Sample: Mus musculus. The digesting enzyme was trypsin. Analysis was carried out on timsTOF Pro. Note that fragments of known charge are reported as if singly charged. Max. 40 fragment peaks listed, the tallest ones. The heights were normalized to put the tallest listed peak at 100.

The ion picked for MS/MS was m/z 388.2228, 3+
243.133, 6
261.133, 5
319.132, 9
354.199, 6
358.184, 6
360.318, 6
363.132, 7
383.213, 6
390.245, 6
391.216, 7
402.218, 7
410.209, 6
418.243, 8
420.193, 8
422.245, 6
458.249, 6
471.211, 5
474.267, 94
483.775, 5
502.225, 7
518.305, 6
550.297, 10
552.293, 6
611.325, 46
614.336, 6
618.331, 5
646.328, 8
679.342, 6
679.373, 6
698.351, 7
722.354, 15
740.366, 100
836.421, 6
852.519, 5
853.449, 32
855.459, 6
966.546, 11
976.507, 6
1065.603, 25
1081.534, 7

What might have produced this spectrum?
PVLLEHGLER
Reliability: firm

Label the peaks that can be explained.
474.267 is y4, 611.325 is y5, 740.366 is y6, 853.449 is y7, 966.546 is y8, 483.775 is y8(2+), 1065.603 is y9, 722.354 is y6-18, 836.421 is y7-17, 243.133 is LE internal

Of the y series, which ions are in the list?
y4, y5, y6, y7, y8 and y9.

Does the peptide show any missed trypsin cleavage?
Zero.